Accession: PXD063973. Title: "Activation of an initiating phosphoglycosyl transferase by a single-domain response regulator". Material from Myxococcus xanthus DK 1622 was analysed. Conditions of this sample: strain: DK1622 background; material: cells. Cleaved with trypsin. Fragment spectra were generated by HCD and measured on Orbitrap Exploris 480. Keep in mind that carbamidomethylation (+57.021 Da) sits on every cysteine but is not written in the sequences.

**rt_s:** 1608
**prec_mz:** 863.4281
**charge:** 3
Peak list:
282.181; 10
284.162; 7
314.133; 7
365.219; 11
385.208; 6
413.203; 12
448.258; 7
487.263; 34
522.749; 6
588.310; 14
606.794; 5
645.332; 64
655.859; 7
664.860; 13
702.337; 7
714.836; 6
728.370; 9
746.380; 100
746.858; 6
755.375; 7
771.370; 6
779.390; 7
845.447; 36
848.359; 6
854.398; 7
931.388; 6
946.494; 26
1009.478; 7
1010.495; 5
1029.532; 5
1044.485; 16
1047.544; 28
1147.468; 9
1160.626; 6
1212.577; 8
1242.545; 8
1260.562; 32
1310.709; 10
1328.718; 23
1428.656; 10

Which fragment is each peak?
y4	487.263
y5 +T	588.310
y6 +G	645.332
y7 +T	746.380
y8 +V	845.447
y9 +T	946.494
y10 +T	1047.544
y11 +L	1160.626
y13 +PA	1328.718
y13++	664.860
b3 +SEP	314.133
b4 +V	413.203
b7 +STT	702.337
b11	1147.468
b12 +L	1260.562
b14 +PA	1428.656
y7-H2O	728.370
y10-H2O	1029.532
y13-H2O	1310.709
y13-H2O++	655.859
b12-H2O	1242.545
a4	385.208
internal-LPA	282.181
internal-PVS	284.162

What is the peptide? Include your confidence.
SEPVSTTSEDNLPALTTVTGTPTNR
Est. probability: 0.99